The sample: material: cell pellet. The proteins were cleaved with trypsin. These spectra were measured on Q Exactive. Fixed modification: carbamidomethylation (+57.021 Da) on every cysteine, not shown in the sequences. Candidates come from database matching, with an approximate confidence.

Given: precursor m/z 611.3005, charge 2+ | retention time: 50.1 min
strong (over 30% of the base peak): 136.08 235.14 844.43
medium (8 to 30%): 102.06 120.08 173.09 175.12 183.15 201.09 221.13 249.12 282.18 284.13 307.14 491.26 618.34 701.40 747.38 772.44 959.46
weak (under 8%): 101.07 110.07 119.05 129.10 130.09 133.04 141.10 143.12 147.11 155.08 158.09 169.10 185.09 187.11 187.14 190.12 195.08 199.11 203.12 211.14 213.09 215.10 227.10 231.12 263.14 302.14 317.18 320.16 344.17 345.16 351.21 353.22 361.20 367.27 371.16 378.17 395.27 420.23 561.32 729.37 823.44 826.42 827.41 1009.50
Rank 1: YVDPEGSLWR
How sure: 99%
Close rivals: none close
Elemental formula: C56H80N14O17 | Precursor error: +3.2 ppm | Bonds covered: 7 of 9 | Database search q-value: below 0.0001 | From protein: ATP-dependent 6-phosphofructokinase (pfkA, A0A0B7GZR3) | Protein positions: 418-427 | Order not shown by the fragments: Y1-V2, S7-L8
Peak assignments: imm E 102.06; imm Y 136.08; y1-NH3 158.09; y1 175.12; int(DP-CO) 185.09; int(VD-CO) 187.11; int(PE-CO) 199.11; int(DP) 213.09; int(VD) 215.10; int(PE) 227.10; a2 235.14; b2 263.14; int(PEG) 284.13; y2-NH3 344.17; y2 361.20; int(PEGS) 371.16; b3 378.17; y4 561.32; y5 618.34; y6-H2O 729.37; y6 747.38; y7-H2O 826.42; y7-NH3 827.41; y7 844.43; y8 959.46
Likely also present: AETFAPIALCK (2+), giving y1 147.11; b2 201.09; b3 302.14; y2 307.14; y3 420.23; y4 491.26; y6 701.40; y7 772.44